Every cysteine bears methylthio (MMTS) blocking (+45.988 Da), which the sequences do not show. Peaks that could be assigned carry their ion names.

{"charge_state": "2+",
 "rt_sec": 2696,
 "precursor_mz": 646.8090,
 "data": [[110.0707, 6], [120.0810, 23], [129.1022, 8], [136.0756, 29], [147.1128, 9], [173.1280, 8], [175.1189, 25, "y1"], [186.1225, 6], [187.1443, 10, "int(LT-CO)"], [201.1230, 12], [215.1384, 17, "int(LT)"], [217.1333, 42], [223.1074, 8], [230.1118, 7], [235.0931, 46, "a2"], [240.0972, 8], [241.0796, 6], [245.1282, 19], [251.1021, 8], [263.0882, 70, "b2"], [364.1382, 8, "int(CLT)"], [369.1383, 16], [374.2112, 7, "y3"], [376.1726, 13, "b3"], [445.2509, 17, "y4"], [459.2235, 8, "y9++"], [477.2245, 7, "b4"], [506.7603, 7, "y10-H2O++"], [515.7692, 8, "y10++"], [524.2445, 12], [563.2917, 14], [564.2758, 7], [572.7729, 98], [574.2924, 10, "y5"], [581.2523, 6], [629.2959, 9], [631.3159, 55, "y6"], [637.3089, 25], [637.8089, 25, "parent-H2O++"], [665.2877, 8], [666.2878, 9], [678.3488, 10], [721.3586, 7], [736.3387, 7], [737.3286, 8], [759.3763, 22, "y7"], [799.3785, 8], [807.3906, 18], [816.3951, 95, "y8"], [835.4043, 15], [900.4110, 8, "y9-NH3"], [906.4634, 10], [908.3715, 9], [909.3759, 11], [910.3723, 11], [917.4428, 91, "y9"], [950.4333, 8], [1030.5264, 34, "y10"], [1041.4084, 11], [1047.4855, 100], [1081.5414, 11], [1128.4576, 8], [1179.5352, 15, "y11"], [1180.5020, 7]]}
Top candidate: LCLTGQGEAAQR [near certain]
Modified residues: only the fixed ones | Chemical formula: C51H89N17O18S2 | Calculated monoisotopic mass: 1291.6013 Da | Precursor mass error: +1.7 ppm | Share of listed intensity explained: 47% | Backbone bonds with an ion: 10 of 11 | Observed mass: 1291.603 Da
Likely co-fragmented peptide: FPPDNSAPYGAR (2+, m/z 646.31): b2 245.13, y5 563.29, y7 721.36, y8 835.40, y9 950.43, y10 1047.49

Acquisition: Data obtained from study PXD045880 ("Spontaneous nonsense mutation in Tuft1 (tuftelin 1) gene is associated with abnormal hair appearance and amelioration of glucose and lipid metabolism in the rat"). The biological source of the sample is Rattus norvegicus. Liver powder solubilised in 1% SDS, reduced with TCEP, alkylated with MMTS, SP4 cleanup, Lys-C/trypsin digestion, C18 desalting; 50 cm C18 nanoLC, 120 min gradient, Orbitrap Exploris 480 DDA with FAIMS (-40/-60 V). Enzymatic digestion was performed using trypsin. The mass spectrometer used was Orbitrap Exploris 480, with HCD as the fragmentation method.